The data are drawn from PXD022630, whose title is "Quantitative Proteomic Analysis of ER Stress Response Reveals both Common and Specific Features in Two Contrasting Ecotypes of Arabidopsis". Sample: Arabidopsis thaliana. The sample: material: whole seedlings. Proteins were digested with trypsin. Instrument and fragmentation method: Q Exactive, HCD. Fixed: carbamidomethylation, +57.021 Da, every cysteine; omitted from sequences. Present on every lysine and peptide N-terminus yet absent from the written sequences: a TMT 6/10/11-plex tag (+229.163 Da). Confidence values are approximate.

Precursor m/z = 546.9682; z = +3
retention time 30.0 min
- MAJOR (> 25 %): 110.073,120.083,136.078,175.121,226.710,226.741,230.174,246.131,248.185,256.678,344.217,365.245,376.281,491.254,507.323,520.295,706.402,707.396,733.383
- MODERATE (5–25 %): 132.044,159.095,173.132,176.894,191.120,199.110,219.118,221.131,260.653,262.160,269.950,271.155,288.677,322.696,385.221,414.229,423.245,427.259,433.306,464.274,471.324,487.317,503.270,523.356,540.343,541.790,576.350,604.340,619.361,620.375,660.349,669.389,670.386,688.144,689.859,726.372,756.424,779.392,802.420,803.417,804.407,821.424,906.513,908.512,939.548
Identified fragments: immonium F 120.083, y1+ 175.121, intact tag 230.174, y4++ 260.653, b1+ 344.217, y3+ 423.245, b2-CH4SO+ 427.259, b2+ 491.254, y4-NH3+ 503.270, y4+ 520.295, b3-CH4SO+ 540.343, a3+ 576.350, b3+ 604.340, y5+ 619.361, b4-CH4SO+ 669.389, y6+ 706.402, b4+ 733.383, b5-CH4SO+ 756.424, y8+ 906.513
Likeliest peptide: NM(+15.99)IESLSVPTFR (0.99)
Mods: oxidation on M2; Mass error: +10.8 ppm; Cleavages seen: 9 of 11; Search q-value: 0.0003; Stretches of unproven order: S5-L6, T10-F11